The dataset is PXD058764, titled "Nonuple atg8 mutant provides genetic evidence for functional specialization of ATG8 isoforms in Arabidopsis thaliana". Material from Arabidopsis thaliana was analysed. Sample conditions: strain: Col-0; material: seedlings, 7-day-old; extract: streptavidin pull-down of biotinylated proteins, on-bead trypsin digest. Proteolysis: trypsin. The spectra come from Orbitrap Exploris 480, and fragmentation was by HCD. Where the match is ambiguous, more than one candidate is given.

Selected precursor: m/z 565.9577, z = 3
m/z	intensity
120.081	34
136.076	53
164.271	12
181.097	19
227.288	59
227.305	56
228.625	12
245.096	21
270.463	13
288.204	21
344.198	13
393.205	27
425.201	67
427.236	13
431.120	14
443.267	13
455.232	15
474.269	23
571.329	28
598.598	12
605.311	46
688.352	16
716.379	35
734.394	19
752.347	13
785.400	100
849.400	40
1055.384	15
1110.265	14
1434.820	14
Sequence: QPVFVYIPM(ox)MGELR
Probability correct: 0.95
PTMs: oxidation on M9 | Chemical formula: C78H122N18O20S2 | Calculated monoisotopic mass: 1694.8524 Da | Error: -0.7 ppm | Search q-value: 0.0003 | Precursor neutral mass: 1694.851 Da | Order not fixed by the main ion series: Q1-V5, G11-E12, L13-R14
Peak assignments: F immonium = 120.081 | Y immonium = 136.076 | int PM(ox) = 245.096 | y2 = 288.204 | int PVF = 344.198 | y7-CH4SO(2+) = 393.205 | y7(2+) = 425.201 | int PVFV = 443.267 | b4-NH3 = 455.232 | y4 = 474.269 | b5 = 571.329 | y5 = 605.311 | y6-CH4SO = 688.352 | b6-H2O = 716.379 | b6 = 734.394 | y6 = 752.347 | y7-CH4SO = 785.400 | y7 = 849.400